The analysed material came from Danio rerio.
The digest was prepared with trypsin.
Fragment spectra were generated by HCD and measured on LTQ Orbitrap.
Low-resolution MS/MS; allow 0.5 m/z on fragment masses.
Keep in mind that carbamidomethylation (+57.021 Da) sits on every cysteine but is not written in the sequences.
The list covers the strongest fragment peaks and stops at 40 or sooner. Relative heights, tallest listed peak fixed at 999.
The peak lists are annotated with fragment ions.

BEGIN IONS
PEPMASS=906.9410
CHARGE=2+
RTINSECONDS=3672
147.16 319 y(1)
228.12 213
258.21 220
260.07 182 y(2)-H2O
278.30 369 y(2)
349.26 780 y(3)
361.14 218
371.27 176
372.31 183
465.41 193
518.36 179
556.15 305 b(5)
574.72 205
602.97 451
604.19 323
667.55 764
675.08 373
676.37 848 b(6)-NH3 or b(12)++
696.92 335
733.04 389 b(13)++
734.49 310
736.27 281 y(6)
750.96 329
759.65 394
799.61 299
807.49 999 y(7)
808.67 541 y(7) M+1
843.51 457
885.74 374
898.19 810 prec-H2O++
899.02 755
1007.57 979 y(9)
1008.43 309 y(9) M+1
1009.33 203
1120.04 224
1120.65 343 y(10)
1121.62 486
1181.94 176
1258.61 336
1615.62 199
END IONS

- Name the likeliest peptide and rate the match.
  TPDNQHLSIACNIAMK (99%)